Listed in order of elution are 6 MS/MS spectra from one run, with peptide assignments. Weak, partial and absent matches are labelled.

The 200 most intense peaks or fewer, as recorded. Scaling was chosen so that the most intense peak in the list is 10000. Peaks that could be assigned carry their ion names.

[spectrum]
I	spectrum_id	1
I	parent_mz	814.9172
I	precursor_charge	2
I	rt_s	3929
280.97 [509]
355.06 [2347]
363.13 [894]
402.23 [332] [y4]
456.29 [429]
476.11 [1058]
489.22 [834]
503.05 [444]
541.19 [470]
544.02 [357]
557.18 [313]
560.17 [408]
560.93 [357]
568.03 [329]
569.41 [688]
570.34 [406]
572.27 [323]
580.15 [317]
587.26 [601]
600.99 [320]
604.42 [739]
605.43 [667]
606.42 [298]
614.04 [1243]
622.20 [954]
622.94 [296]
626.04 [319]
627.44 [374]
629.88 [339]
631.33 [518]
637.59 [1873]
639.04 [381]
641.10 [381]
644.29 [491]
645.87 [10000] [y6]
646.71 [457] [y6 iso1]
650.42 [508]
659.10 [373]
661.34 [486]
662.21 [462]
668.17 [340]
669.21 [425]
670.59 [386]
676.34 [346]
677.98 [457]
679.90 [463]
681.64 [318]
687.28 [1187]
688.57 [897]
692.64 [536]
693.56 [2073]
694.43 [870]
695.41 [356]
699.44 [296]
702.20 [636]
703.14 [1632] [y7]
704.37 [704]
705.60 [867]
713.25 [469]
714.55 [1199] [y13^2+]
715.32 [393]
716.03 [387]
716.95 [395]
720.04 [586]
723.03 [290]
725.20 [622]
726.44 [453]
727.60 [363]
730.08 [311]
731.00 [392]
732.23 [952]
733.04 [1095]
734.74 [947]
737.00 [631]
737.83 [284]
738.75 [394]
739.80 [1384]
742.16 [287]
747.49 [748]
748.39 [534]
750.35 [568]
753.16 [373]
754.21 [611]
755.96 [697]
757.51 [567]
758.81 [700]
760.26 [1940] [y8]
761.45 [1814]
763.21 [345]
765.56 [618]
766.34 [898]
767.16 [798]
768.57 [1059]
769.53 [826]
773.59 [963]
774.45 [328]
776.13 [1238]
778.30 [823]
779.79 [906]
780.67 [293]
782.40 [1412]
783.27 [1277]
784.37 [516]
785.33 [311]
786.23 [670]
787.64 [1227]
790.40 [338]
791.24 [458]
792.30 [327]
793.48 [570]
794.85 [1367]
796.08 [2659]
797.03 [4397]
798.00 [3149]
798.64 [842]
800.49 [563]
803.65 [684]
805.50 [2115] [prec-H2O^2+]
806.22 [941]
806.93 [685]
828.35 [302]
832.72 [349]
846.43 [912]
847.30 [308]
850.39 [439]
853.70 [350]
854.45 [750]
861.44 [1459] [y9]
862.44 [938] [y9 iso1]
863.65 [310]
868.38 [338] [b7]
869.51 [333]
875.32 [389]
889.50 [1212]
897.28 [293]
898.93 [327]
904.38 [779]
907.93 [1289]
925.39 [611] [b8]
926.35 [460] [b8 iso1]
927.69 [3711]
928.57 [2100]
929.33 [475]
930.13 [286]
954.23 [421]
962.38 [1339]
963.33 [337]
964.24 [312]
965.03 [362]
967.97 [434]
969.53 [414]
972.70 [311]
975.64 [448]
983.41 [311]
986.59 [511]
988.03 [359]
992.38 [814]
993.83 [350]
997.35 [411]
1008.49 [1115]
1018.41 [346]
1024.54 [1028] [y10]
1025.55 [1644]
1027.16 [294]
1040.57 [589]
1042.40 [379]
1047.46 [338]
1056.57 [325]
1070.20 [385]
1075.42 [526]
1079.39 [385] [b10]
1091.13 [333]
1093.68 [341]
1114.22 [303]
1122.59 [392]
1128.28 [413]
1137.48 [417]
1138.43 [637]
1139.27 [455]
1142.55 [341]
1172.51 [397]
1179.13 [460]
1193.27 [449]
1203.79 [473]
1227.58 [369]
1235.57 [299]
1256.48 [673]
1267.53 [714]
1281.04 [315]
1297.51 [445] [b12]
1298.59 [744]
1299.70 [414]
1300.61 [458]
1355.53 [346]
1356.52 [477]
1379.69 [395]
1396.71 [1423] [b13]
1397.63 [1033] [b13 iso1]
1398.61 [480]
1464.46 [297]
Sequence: SLQQFYTGGPFAVGR at M+1, very high

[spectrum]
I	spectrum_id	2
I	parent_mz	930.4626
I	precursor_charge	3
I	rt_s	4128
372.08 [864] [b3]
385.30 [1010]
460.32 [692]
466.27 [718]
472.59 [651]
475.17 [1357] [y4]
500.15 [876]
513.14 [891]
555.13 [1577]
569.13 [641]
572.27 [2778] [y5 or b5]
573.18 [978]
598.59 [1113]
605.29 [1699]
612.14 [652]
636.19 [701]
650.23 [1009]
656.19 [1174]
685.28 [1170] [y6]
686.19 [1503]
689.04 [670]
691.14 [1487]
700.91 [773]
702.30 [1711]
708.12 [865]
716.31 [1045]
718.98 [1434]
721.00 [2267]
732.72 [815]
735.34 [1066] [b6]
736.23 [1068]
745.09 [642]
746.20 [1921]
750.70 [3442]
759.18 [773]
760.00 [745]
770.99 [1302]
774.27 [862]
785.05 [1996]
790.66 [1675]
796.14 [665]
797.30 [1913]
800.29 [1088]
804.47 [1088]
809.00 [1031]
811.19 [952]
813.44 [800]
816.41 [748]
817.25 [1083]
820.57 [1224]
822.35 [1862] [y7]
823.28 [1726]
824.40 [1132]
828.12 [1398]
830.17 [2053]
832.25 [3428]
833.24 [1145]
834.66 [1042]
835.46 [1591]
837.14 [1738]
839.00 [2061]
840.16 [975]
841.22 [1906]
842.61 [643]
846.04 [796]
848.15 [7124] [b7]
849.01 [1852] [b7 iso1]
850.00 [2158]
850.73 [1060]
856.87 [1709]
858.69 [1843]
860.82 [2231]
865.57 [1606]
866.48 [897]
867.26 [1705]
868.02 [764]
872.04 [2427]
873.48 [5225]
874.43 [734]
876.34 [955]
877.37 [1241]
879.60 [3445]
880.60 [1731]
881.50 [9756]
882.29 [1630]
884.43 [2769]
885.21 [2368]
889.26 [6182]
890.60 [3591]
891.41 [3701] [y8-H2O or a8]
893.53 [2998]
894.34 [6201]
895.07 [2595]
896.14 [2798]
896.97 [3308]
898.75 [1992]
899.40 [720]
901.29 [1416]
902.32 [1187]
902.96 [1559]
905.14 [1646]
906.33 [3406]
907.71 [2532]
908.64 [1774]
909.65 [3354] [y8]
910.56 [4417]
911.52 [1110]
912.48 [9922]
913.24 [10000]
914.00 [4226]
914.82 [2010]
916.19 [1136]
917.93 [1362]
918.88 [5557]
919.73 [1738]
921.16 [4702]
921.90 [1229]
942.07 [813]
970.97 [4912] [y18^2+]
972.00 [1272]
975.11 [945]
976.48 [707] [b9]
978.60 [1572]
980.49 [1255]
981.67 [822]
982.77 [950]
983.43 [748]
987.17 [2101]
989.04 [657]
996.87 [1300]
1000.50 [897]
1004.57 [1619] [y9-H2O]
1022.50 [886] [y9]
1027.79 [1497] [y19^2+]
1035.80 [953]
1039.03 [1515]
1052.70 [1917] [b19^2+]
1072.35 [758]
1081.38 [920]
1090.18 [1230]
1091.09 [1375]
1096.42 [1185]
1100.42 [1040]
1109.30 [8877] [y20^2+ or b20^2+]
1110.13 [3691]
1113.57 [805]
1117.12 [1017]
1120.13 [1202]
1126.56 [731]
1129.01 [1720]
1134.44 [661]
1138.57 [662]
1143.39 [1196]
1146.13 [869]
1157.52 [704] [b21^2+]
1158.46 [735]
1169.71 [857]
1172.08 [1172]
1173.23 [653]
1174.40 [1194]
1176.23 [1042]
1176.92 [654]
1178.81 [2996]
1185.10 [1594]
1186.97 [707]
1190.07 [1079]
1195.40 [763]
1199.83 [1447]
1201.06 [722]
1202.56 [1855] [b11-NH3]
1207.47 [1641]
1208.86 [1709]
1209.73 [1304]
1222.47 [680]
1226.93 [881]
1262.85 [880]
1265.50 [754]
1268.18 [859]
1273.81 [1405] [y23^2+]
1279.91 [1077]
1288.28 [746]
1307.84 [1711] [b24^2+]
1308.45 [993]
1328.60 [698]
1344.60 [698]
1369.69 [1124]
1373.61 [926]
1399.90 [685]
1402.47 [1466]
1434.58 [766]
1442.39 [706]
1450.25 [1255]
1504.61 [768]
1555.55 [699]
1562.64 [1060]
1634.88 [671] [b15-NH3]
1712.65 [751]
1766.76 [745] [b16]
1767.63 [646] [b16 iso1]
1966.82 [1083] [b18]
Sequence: LEEAEYLAGDKFTIADLSHLPNADR at M+1, high or LEEAEYLAGDKFTIADLSHLPN[Deamidated]ADR, very low

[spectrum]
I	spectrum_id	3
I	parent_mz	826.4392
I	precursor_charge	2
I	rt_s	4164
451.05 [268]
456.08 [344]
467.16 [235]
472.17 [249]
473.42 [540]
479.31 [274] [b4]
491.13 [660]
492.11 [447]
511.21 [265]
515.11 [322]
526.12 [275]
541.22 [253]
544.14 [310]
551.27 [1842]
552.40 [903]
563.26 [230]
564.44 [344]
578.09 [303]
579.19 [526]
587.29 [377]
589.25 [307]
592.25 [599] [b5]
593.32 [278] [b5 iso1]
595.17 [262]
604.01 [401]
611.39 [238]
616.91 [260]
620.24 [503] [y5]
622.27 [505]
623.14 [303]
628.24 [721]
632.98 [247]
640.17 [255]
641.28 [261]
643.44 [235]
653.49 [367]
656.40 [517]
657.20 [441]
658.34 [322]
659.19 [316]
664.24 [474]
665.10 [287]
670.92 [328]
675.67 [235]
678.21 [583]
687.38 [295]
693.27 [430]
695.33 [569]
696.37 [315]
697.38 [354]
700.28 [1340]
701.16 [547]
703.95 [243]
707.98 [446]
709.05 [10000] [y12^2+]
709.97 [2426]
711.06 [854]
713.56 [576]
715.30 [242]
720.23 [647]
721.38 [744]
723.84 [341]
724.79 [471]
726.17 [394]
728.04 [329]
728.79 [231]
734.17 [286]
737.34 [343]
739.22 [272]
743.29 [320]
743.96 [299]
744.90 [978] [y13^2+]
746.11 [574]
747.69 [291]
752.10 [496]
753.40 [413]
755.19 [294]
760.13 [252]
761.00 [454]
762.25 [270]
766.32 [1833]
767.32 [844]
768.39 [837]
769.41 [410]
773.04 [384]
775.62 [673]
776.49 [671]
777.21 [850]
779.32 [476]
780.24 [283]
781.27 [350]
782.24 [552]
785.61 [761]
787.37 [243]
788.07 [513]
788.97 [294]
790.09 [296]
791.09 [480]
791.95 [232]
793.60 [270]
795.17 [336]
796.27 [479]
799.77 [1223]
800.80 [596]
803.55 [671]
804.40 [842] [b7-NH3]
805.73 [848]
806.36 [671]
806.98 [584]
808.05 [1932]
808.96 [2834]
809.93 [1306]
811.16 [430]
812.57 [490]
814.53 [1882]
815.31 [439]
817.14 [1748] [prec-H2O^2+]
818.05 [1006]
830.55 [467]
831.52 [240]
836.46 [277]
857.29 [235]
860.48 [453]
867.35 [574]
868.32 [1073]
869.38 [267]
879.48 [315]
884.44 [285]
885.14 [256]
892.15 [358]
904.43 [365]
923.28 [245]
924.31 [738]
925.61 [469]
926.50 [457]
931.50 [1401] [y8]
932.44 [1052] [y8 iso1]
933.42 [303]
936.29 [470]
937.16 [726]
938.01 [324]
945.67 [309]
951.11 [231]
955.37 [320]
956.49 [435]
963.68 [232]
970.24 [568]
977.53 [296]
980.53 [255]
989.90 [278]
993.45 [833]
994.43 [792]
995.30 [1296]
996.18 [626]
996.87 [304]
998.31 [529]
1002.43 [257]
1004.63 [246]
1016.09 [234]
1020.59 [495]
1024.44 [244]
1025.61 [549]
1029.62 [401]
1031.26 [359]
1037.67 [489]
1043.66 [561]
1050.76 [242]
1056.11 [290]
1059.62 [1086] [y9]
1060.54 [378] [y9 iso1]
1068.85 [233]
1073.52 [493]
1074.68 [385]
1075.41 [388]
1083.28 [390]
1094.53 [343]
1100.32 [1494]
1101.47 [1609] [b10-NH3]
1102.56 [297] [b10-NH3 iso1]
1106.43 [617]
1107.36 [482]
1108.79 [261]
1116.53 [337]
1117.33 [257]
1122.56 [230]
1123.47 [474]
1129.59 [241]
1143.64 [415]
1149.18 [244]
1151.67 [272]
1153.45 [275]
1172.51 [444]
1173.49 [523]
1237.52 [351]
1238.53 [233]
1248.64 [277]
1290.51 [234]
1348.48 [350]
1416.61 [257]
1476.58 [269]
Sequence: YAPFLQTPISMVQR at M+1, very high

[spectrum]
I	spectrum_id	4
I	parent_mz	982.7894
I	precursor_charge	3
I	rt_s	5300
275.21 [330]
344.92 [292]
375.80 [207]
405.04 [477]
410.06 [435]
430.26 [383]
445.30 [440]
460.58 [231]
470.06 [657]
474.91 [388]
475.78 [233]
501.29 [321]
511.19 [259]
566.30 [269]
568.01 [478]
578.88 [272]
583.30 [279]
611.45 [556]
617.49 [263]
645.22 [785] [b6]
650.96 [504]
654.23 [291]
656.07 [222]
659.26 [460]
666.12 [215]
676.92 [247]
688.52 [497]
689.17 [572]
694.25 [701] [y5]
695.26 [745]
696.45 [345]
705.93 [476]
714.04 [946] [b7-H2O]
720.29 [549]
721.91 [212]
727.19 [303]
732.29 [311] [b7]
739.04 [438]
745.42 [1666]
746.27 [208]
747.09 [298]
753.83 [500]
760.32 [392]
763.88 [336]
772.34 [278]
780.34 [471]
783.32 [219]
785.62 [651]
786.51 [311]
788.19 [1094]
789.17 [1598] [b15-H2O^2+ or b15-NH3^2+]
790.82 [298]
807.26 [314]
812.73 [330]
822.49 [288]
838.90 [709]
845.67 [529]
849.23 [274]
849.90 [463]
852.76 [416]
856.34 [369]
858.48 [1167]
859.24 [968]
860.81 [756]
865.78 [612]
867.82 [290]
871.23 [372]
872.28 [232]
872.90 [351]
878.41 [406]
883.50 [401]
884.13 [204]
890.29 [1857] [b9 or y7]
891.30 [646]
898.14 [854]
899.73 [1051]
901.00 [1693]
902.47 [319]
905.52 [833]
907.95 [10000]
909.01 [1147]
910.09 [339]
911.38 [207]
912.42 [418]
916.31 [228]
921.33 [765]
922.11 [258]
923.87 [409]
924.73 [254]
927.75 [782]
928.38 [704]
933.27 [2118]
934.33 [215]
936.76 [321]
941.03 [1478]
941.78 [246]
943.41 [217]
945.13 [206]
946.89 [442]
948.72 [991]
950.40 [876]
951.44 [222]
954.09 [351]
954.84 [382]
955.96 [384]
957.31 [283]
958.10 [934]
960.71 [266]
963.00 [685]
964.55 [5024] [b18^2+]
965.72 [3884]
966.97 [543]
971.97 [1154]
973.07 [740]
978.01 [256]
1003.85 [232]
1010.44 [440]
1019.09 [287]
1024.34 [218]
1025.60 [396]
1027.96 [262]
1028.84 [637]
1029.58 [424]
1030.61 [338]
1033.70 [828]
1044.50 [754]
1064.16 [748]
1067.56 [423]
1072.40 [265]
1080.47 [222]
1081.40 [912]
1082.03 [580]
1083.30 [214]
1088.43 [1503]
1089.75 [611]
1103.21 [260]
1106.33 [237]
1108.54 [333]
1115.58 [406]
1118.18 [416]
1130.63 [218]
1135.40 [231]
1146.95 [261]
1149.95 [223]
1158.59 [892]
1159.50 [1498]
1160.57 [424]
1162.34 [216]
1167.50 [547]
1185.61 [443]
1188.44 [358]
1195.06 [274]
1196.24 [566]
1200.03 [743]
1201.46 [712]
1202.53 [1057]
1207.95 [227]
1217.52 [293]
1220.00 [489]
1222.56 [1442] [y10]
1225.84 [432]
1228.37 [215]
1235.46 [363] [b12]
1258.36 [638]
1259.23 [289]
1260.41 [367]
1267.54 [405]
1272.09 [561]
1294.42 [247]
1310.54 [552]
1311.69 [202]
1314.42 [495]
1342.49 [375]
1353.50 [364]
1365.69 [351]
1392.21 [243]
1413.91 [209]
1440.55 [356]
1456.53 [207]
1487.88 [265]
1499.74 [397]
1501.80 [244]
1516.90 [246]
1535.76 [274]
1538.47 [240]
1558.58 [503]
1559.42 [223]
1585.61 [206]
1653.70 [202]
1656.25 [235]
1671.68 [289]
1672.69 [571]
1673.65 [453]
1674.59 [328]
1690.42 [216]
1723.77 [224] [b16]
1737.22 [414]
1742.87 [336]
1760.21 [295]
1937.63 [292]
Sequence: DVDVESSSATLMETEEGFQPVFFQPR at M+1, low

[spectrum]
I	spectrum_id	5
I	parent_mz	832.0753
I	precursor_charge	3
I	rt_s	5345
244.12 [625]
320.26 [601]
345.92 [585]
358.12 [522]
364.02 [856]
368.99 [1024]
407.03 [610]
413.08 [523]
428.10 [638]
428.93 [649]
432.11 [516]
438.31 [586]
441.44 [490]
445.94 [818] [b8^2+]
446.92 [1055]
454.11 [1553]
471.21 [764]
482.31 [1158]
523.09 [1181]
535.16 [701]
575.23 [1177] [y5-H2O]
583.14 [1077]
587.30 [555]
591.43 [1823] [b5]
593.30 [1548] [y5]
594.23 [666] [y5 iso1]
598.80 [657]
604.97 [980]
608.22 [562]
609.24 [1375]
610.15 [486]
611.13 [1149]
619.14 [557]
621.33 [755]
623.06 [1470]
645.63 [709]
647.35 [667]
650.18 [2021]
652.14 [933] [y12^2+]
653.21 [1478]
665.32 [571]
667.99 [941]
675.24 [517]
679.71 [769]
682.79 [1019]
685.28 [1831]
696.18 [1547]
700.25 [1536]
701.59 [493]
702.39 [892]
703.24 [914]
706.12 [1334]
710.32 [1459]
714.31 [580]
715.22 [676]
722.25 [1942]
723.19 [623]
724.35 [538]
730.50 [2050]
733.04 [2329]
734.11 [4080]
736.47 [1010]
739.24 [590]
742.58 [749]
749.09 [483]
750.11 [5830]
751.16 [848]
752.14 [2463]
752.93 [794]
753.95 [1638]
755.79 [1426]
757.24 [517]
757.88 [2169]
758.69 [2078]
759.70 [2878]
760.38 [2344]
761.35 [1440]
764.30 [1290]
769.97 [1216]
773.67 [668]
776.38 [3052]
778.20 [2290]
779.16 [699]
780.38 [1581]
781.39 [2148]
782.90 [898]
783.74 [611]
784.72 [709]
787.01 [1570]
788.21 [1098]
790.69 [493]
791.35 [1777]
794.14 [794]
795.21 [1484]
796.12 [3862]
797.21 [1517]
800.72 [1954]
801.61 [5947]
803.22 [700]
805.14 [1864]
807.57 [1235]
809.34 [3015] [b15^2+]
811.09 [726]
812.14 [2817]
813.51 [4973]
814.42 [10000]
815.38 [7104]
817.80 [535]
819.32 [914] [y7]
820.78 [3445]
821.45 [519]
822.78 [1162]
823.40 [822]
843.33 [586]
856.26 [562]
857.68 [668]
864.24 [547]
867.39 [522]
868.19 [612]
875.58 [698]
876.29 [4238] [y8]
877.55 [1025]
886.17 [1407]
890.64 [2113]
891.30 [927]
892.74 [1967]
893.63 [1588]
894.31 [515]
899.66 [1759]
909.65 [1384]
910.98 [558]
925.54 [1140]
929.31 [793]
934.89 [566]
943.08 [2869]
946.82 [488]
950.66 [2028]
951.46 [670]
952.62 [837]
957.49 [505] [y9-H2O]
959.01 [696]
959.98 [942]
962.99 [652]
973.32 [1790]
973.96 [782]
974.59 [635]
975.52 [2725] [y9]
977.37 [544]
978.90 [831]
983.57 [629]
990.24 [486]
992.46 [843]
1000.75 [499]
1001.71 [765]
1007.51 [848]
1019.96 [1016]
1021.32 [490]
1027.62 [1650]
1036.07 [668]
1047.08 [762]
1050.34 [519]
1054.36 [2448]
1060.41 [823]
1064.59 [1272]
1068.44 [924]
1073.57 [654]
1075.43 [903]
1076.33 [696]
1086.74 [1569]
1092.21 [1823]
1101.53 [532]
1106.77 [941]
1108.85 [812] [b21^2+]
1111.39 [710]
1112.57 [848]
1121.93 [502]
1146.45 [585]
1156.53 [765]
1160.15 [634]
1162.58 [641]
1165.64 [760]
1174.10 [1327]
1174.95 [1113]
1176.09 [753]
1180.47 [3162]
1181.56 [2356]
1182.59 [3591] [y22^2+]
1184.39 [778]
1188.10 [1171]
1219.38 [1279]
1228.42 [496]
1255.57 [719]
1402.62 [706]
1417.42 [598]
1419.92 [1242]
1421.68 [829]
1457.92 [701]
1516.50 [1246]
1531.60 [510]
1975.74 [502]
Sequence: EAM[Oxidation]DKGELVSDDLVVGIIDEAMK at M+1, high or EAMDKGELVSDDLVVGIIDEAM[Oxidation]K at M+1, very low

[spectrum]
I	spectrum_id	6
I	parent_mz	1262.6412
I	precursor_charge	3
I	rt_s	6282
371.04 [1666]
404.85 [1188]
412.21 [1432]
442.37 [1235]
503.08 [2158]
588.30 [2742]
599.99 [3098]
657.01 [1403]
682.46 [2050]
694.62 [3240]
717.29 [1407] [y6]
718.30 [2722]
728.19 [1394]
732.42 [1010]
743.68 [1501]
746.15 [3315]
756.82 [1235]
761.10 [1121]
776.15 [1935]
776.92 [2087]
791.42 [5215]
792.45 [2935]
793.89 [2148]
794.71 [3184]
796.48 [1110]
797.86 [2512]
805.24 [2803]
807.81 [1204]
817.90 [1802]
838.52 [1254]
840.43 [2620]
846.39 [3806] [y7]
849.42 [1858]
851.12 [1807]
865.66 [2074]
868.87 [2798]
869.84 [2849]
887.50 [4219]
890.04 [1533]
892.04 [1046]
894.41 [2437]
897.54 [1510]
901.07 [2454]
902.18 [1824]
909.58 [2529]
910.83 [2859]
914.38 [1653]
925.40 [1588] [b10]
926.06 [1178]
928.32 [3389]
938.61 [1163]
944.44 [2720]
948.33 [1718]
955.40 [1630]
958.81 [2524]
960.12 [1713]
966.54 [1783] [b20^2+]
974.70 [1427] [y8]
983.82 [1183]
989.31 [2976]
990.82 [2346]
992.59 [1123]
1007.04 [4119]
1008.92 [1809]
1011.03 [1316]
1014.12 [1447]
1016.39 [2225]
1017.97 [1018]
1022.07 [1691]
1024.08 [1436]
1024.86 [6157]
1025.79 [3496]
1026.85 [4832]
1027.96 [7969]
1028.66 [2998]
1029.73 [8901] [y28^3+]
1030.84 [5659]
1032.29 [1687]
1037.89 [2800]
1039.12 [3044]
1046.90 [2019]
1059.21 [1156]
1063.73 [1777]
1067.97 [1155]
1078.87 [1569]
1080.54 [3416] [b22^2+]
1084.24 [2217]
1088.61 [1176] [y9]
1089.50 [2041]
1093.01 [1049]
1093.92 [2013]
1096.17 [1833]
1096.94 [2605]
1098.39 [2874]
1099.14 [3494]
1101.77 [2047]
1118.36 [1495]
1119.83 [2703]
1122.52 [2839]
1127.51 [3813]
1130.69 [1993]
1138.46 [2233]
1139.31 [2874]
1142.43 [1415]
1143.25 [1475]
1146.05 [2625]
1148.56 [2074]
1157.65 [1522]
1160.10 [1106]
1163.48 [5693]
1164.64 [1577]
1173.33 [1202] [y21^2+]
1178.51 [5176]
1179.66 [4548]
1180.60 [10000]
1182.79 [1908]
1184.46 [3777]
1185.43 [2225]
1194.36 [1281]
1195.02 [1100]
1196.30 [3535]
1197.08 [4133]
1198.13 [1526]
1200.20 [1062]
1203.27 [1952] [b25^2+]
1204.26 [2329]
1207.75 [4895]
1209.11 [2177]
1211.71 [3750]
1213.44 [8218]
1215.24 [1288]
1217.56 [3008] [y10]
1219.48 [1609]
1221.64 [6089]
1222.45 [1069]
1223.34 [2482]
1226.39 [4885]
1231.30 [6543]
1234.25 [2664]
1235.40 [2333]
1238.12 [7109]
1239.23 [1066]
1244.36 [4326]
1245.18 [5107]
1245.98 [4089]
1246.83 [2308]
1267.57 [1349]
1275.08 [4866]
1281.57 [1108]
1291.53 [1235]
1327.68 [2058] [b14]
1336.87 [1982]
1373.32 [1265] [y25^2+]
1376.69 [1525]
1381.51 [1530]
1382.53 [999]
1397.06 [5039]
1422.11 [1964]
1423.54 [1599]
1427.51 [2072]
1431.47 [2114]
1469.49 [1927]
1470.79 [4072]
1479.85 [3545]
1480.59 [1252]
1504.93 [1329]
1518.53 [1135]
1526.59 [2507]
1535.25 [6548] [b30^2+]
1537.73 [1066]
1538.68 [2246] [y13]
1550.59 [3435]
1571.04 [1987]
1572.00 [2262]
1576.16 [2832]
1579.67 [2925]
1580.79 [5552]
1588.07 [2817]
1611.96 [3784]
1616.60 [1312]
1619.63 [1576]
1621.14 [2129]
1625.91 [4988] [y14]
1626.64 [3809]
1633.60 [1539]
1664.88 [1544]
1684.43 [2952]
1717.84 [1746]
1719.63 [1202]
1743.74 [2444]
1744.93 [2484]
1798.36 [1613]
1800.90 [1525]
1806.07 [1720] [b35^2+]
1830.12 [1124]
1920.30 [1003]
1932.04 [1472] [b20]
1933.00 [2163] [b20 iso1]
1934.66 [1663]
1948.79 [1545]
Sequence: VTVADAAALIDAESLAAHLVDISASYENQEGIQLMR at M+1, low

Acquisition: Enzymatic digestion was performed using trypsin. Fragmentation type: CID. Low-resolution MS/MS; allow 0.5 m/z on fragment masses.